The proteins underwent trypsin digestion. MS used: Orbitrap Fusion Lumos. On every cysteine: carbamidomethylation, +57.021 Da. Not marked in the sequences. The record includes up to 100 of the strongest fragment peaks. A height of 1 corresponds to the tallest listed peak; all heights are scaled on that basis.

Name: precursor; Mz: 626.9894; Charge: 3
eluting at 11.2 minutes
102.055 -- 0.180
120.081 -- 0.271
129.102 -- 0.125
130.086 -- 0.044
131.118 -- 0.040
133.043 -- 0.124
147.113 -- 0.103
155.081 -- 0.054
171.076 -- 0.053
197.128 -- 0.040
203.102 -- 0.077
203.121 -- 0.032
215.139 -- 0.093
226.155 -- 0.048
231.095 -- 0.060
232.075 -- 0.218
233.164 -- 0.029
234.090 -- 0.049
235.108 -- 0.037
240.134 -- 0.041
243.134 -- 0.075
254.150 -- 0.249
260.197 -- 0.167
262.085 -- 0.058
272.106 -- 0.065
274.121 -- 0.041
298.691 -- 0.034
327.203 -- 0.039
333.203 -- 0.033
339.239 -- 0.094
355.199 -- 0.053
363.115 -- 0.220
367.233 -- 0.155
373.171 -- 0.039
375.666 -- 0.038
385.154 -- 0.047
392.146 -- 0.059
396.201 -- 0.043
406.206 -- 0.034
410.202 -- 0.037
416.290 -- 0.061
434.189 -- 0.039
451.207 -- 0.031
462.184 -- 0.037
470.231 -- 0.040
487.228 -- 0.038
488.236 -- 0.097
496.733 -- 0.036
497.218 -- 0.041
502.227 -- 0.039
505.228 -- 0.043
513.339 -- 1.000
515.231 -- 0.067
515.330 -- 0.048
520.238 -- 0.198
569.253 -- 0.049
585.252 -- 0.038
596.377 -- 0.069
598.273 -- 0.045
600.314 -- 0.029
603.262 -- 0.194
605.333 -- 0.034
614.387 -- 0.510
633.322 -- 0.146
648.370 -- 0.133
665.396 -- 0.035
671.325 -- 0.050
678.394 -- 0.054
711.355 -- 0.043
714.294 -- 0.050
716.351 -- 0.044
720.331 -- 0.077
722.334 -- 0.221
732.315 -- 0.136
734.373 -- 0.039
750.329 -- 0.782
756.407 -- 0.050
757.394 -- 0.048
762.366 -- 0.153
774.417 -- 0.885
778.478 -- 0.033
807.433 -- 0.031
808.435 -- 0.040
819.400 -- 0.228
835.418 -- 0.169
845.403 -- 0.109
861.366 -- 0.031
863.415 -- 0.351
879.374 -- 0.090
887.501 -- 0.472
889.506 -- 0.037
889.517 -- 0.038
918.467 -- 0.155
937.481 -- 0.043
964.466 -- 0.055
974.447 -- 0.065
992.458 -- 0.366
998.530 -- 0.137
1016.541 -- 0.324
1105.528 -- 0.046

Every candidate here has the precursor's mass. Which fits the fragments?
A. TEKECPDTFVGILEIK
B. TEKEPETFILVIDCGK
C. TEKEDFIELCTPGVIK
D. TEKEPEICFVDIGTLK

C, i.e. TEKEDFIELCTPGVIK. Matching b and y ions: 4 for A, 3 for B, 17 for C and 4 for D.

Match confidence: secure
Peak assignments:
  147.113 y1
  260.197 y2
  416.290 y4
  513.339 y5
  614.387 y6
  774.417 y7
  887.501 y8
  1016.541 y9
  231.095 b2
  488.236 b4
  603.262 b5
  750.329 b6
  375.666 b6^2
  863.415 b7
  992.458 b8
  496.733 b8^2
  1105.528 b9
  129.102 y1-H2O
  130.086 y1-NH3
  596.377 y6-H2O
  298.691 y6-H2O^2
  756.407 y7-H2O
  757.394 y7-NH3
  998.530 y9-H2O
  585.252 b5-H2O
  732.315 b6-H2O
  845.403 b7-H2O
  974.447 b8-H2O
  203.102 a2
  722.334 a6
  835.418 a7
  964.466 a8
  155.081 int(PG)
  215.139 int(IE-CO)
  234.090 int(CT-CO)
  243.134 int(IE)
  254.150 int(PGV)
  262.085 int(CT)
  274.121 int(LC)
  355.199 int(TPGV)
  367.233 int(PGVI)
  373.171 int(KED)
  392.146 int(EDF)
  505.228 int(EDFI)
  520.238 int(KEDF)
  102.055 Imm-E
  120.081 Imm-F
  133.043 Imm-C(cam)